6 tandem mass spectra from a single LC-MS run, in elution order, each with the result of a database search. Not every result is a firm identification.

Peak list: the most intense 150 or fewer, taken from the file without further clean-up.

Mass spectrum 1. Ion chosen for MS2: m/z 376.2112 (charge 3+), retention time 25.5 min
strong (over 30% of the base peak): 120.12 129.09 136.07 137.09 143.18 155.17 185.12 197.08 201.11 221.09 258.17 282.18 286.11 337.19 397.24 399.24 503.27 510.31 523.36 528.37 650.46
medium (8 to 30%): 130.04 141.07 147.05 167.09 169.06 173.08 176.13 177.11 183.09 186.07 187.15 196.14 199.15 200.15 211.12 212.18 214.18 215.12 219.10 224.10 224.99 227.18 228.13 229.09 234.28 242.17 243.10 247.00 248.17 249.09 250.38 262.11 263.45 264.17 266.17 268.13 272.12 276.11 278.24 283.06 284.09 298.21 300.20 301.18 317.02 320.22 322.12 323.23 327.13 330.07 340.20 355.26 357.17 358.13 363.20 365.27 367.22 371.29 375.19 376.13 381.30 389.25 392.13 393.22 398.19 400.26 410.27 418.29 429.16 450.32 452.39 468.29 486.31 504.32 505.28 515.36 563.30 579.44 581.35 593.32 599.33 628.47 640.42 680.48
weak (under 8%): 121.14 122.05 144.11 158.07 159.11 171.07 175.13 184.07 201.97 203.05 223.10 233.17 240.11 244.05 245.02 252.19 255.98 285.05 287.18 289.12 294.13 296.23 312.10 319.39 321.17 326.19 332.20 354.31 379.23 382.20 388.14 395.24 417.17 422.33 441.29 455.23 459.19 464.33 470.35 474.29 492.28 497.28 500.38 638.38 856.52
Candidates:
1. YK[Label:13C(6)15N(2)]EVAELTR[Label:13C(6)15N(4)] (99%)
Modifications: a heavy SILAC label on K2 and a heavy SILAC label on R9
Mass error: -2.8 ppm
From protein: Spectrin beta chain, non-erythrocytic 1 (SPTBN1, Q01082)
Position in protein: 831-839
Measured neutral mass: 1125.612 Da
Fragment ions: 136.07 (imm. Y), 185.12 (y1), 282.18 (b2-H2O), 286.11 (y2), 399.24 (y3), 400.26 (y3 M+1), 429.16 (b3), 528.37 (y4 or b4), 599.33 (y5 or b5)

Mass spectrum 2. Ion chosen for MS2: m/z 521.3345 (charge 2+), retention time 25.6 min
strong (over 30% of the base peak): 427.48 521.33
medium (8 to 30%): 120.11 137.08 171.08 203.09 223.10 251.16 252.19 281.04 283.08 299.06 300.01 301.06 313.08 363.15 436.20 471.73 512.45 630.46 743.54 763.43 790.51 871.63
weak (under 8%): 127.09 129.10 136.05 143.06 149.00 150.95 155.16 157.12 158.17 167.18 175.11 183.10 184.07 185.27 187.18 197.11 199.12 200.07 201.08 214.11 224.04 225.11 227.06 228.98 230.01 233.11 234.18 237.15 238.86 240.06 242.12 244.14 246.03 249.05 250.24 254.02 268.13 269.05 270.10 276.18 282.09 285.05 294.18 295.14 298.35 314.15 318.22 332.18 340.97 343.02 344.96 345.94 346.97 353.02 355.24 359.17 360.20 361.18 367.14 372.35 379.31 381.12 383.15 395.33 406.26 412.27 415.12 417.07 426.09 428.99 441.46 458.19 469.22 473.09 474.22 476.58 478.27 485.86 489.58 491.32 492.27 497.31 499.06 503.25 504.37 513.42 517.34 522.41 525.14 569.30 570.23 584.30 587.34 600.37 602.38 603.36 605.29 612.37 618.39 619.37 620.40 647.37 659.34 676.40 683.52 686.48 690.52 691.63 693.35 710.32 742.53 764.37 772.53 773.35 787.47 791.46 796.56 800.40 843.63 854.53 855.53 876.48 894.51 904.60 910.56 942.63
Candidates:
1. VAQILK[Label:13C(6)15N(2)]EPK[Label:13C(6)15N(2)] (99%)
Modifications: a heavy SILAC label on K6 and a heavy SILAC label on K9
Mass error: -1.9 ppm
From protein: ATP synthase peripheral stalk subunit OSCP, mitochondrial (ATP5PO, P48047)
Position in protein: 65-73
Measured neutral mass: 1040.654 Da
Fragment ions: 143.06 (a2), 155.16 (y1), 171.08 (b2), 234.18 (y2-H2O), 252.19 (y2), 299.06 (b3), 363.15 (y3-H2O or y6-H2O++), 395.33 (b4-NH3), 412.27 (b4), 436.20 (y7++), 471.73 (y8++), 497.31 (a5), 512.45 (parent-H2O++), 517.34 (y4), 612.37 (y5-H2O), 630.46 (y5), 743.54 (y6), 772.53 (b7-H2O), 773.35 (b7-H2O M+1), 790.51 (b7), 791.46 (b7 M+1), 854.53 (y7-NH3), 871.63 (y7), 942.63 (y8)

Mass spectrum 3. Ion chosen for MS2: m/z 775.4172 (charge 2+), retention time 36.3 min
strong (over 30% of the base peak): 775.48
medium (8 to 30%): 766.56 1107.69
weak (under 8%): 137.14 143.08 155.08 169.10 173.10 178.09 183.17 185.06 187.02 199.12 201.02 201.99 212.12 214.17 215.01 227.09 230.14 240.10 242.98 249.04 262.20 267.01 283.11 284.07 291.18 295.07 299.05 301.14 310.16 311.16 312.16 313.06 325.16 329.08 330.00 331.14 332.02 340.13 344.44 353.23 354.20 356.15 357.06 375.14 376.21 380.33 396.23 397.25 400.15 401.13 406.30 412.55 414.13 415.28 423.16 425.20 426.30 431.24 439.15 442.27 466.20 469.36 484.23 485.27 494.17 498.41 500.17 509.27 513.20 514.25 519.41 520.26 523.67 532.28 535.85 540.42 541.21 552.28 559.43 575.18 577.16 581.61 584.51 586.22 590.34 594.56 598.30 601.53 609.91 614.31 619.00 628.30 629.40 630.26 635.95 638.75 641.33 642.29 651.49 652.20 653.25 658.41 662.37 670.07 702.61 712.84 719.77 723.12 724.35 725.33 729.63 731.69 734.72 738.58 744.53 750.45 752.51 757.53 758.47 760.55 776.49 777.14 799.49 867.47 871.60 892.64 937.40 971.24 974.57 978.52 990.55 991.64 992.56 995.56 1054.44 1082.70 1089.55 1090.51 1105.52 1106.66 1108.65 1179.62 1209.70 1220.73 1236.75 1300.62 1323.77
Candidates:
1. LLSGPSQESPQTLGK[Label:13C(6)15N(2)] (99%)
Modifications: a heavy SILAC label on K15
Mass error: -2.6 ppm
From protein: DNA-binding protein REPIN1 (REPIN1, Q9BWE0)
Position in protein: 19-33
Measured neutral mass: 1548.820 Da
Fragment ions: 155.08 (y1), 199.12 (a2), 212.12 (y2), 227.09 (b2), 325.16 (y3), 353.23 (b4-H2O), 426.30 (y4), 590.34 (y11++), 651.49 (y6), 738.58 (y7), 766.56 (parent-H2O++), 867.47 (y8), 995.56 (y9), 1082.70 (y10), 1106.66 (b11-H2O), 1179.62 (y11), 1236.75 (y12), 1323.77 (y13)

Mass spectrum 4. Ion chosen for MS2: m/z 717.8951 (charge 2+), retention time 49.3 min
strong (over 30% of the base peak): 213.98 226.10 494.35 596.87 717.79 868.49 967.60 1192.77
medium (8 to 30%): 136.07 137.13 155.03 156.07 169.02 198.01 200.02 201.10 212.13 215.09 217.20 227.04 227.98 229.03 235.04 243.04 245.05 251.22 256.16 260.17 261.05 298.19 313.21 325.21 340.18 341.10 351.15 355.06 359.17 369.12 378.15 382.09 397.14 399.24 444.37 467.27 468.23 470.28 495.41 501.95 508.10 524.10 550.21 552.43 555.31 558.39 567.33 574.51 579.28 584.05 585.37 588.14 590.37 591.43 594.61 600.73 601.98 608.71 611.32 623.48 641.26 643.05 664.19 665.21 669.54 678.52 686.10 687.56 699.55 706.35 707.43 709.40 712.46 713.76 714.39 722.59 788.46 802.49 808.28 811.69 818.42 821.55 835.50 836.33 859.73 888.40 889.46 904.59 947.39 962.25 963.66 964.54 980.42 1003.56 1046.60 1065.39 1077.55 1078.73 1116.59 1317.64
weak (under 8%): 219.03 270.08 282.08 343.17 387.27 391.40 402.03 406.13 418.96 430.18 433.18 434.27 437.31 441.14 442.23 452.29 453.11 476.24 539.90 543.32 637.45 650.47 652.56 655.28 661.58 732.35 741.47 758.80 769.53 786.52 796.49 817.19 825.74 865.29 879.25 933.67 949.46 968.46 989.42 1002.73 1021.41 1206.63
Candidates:
1. [Carbamidomethyl]-ANPQVGVAFPHIK (60%)
Measured neutral mass: 1433.776 Da
Fragment ions: 226.10 (b2-NH3), 243.04 (b2), 260.17 (y2), 340.18 (b3), 468.23 (b4), 476.24 (y4-H2O), 494.35 (y4), 495.41 (y4 M+1), 550.21 (b5-NH3), 567.33 (b5), 596.87 (y11++), 641.26 (y5), 706.35 (b7-NH3), 707.43 (b7-NH3 M+1), 712.46 (y6), 868.49 (y8), 967.60 (y9), 968.46 (y9 M+1), 1192.77 (y11)

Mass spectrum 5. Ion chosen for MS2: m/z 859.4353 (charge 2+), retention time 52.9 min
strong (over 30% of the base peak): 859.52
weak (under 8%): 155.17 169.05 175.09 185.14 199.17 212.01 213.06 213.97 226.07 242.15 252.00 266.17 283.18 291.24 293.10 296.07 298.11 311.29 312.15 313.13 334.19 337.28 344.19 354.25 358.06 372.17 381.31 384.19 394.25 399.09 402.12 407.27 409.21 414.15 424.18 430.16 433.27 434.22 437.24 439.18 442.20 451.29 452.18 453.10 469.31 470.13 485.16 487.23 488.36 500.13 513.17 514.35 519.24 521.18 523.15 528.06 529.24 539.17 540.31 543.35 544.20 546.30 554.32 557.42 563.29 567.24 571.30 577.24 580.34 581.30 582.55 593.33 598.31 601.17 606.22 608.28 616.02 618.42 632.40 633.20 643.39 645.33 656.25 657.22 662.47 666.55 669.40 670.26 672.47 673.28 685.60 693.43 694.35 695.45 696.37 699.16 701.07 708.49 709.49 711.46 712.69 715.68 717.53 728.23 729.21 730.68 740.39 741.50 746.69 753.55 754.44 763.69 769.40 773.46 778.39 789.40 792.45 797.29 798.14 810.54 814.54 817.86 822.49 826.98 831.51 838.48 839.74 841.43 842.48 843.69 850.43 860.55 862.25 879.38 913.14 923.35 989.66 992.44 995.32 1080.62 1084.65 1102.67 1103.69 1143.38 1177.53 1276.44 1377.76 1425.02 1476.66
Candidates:
1. GALVTVGQLSC[Carbamidomethyl]YDQAK[Label:13C(6)15N(2)] (99%)
Modifications: carbamidomethylation on C11 and a heavy SILAC label on K16
Mass error: -2.1 ppm
From protein: Mitochondrial dicarboxylate carrier (SLC25A10, Q9UBX3)
Position in protein: 171-186
Measured neutral mass: 1716.856 Da
Fragment ions: 155.17 (y1), 226.07 (y2), 242.15 (b3), 354.25 (y3), 424.18 (b5-H2O), 442.20 (b5), 452.18 (y4-NH3), 469.31 (y4), 580.34 (b7-H2O), 598.31 (b7), 632.40 (y5), 792.45 (y6), 850.43 (parent-H2O++), 879.38 (y7), 992.44 (y8), 1177.53 (y10), 1276.44 (y11), 1377.76 (y12), 1476.66 (y13)

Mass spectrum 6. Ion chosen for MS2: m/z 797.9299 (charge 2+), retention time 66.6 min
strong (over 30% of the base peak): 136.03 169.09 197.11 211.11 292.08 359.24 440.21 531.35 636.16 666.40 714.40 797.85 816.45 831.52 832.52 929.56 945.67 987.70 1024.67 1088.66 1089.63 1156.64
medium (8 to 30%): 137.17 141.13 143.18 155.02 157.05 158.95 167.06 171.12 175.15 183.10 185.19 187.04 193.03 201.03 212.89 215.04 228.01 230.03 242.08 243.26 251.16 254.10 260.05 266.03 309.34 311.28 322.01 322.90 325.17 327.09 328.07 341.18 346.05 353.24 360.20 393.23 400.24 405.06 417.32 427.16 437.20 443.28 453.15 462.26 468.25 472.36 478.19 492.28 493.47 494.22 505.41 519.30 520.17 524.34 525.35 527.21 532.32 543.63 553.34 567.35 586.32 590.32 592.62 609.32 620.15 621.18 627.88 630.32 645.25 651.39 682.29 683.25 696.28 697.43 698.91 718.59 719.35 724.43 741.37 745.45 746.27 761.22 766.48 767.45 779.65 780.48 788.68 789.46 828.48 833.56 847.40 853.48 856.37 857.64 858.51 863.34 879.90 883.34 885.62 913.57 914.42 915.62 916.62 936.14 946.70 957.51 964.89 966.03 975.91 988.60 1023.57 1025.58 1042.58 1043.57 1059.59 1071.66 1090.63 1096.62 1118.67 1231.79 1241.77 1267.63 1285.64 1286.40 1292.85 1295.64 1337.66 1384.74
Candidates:
1. IPVENILGEVGDGFK[Label:13C(6)15N(2)] (99%)
Modifications: a heavy SILAC label on K15
Mass error: -2.6 ppm
From protein: Complex I assembly factor ACAD9, mitochondrial (ACAD9, Q9H845)
Position in protein: 280-294
Measured neutral mass: 1593.845 Da
Fragment ions: 155.02 (y1), 183.10 (a2), 211.11 (b2), 359.24 (y3), 525.35 (a5), 531.35 (y5), 532.32 (y5 M+1), 553.34 (b5), 630.32 (y6), 666.40 (b6), 741.37 (y14++), 788.68 (parent-H2O++), 816.45 (y8), 929.56 (y9), 1042.58 (y10), 1156.64 (y11), 1267.63 (y12-H2O), 1285.64 (y12), 1384.74 (y13)

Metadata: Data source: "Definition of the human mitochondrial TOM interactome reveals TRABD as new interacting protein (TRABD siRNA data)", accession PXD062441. Species: Homo sapiens. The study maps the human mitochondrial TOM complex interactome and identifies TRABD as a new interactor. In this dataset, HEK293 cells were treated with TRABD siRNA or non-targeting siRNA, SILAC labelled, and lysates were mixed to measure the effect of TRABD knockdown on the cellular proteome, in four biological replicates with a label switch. SILAC-labelled HEK293 Flp-In T-REx cells, siRNA knockdown for 72 h, equal lysate amounts mixed, urea lysis, reduction/alkylation, tryptic in-solution digestion; Vanquish Neo UHPLC coupled to Orbitrap Ascend Tribrid. The protein sample was treated with trypsin for digestion. Recorded with HCD fragmentation (instrument: Orbitrap Ascend). Fragment masses are of low resolution, good to about 0.5 m/z.